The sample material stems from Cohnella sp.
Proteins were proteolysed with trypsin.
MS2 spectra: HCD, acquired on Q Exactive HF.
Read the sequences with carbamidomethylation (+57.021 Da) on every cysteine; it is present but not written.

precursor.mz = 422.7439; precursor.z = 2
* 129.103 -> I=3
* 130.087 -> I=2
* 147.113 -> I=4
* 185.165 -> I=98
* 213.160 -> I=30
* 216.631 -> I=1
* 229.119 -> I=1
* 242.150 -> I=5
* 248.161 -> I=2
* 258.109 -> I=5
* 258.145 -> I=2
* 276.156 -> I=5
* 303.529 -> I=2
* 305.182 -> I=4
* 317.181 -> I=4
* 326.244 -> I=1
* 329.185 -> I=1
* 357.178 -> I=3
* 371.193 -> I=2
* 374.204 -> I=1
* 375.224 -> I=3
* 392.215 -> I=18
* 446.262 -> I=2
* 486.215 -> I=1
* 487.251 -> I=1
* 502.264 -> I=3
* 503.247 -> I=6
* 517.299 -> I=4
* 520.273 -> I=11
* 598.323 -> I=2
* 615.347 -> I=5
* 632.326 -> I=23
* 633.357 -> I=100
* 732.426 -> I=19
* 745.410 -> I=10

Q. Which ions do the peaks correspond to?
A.
129.103  y1-H2O+
130.087  y1-NH3+
147.113  y1+
185.165  a2+
213.160  b2+
229.119  internal-LD
242.150  internal-AAV
258.109  internal-DAA
258.145  y2-H2O+
276.156  y2+
357.178  internal-DAAV
371.193  internal-LDAA
375.224  y3+
446.262  y4+
517.299  y5+
632.326  y6+
745.410  y7+

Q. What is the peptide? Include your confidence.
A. VLDAAVEK
Match confidence: 0.99
Next best: nothing close

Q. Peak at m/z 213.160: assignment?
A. The m/z 213.160 peak is b2+, meaning the first 2 residues (VL), charge 1+.

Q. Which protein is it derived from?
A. Isocitrate dehydrogenase [NADP] (DFP98_10618, A0A3D9KCM5, Cohnella phaseoli), residues 49 to 56; number of other genes with the same peptide: 1.

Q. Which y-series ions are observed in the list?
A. y1, y2, y3, y4, y5, y6 and y7.